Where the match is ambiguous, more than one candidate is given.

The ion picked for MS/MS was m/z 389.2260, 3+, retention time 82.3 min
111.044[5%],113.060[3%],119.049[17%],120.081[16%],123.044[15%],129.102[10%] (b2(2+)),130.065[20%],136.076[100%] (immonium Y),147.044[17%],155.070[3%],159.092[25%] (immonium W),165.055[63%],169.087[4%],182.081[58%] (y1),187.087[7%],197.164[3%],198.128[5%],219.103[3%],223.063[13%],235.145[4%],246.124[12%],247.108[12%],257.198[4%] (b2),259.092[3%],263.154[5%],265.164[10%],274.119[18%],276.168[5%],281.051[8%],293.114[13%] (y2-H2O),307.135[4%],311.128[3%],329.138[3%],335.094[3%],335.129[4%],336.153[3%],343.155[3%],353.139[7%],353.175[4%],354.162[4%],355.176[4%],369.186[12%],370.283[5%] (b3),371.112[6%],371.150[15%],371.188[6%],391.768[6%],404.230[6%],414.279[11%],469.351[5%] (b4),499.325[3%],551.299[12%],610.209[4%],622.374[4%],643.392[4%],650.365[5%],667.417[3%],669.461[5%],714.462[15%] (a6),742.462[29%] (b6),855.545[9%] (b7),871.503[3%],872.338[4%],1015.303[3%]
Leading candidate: KKIVSWLEY (99%)
Elemental formula: C57H88N12O14
Calculated mass: 1164.6543 Da
Precursor error: +1.6 ppm
Explained intensity: 39%
Backbone bonds with an ion: 6 of 8
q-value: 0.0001
Protein: Peptidyl-prolyl cis-trans isomerase FKBP4 (FKBP4, Q02790)
Position in protein: 294-302
Stretches of unproven order: S5-W6

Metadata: The sample was obtained from Homo sapiens. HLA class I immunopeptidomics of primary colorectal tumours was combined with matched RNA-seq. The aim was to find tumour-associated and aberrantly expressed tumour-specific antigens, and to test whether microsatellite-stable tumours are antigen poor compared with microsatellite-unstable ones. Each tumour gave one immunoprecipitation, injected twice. Conditions of this sample: material: primary tumor tissue (colon); clinical group: colorectal adenocarcinoma; extract: HLA class I peptides (W6/32 immunoprecipitation). Digestion enzyme: none used. Mass spectrometer used: Orbitrap Ascend.